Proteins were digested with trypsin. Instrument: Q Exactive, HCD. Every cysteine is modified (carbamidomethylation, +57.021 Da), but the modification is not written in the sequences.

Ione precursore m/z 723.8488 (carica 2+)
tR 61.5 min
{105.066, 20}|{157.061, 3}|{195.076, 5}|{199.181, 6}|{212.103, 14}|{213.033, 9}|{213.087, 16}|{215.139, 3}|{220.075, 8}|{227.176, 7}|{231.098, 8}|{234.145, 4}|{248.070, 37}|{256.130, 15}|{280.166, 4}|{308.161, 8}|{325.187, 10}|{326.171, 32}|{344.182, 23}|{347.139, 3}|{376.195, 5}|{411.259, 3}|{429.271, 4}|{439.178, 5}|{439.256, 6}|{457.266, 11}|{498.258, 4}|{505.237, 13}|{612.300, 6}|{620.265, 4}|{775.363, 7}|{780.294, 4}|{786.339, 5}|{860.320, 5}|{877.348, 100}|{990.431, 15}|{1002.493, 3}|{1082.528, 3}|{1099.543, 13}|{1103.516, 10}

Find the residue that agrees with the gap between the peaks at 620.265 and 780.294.
The gap comes to 160.029. The residue that fits is cysteine (C) with carbamidomethylation, residue mass 160.031.

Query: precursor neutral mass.
Neutral mass = 2 × (m/z − 1.00728) = 1445.683 Da.

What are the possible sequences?
ETILIPCDENSR
Chance of being right: 99%
Alternatives: none close

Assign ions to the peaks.
| m/z | ion |
|---|---|
| 877.348 | y7 |
| 326.171 | b3-H2O |
| 344.182 | b3 |
| 213.087 | b2-H2O |
| 990.431 | y8 |
| 505.237 | y4 |
| 457.266 | b4 |
| 1103.516 | y9 |
| 231.098 | b2 |
| 227.176 | int IL |
| 199.181 | int IL-CO |
| 439.256 | b4-H2O |
| 860.320 | y7-NH3 |
| 439.178 | y7²⁺ |
| 376.195 | y3 |
| 429.271 | a4 |
| 620.265 | y5 |
| 780.294 | y6 |
| 215.139 | int TI |

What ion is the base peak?
Peak m/z 877.348 -> y7: the last 7 residues (PCDENSR), charge 1+.

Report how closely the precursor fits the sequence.
The error is +0.7 ppm relative to the theoretical m/z of 723.8483.